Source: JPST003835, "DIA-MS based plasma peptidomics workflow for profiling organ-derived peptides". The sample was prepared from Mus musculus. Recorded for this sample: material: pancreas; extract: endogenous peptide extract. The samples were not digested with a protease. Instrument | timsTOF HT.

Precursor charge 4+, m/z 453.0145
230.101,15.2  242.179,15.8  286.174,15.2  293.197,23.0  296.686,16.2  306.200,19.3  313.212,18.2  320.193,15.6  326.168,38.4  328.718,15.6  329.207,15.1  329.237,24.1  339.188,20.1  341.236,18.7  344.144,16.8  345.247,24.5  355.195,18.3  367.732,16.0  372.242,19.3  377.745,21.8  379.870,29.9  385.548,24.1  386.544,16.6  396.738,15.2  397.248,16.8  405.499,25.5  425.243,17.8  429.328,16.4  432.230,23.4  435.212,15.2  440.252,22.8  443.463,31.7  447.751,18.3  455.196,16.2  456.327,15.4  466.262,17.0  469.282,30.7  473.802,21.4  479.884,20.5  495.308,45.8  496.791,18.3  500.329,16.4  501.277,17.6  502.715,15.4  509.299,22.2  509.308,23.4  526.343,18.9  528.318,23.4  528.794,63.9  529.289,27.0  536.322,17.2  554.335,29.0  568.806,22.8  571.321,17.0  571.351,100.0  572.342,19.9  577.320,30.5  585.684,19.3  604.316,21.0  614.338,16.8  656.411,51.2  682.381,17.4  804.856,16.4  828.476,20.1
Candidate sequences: {"KAKKEAPPMEKPEVVK": 0.90}
Molecular formula: C81H141N21O23S; Calculated monoisotopic mass: 1808.0230 Da; Mass error: +3.3 ppm; Matched intensity: 32%; Cleavages seen: 6 of 15; Source protein: Small ribosomal subunit protein uS19 (Rps15, P62843); Species: Mus musculus
Peak annotations:
286.174  y5++
320.193  b6-NH3++
326.168  internal-PEV
345.247  y3
355.195  internal-EKP
425.243  internal-PEVV
455.196  internal-PPME
456.327  b4
528.794  y9++
568.806  y10-NH3++
571.351  y5
577.320  y10++
604.316  y11-NH3++
656.411  b6
828.476  y7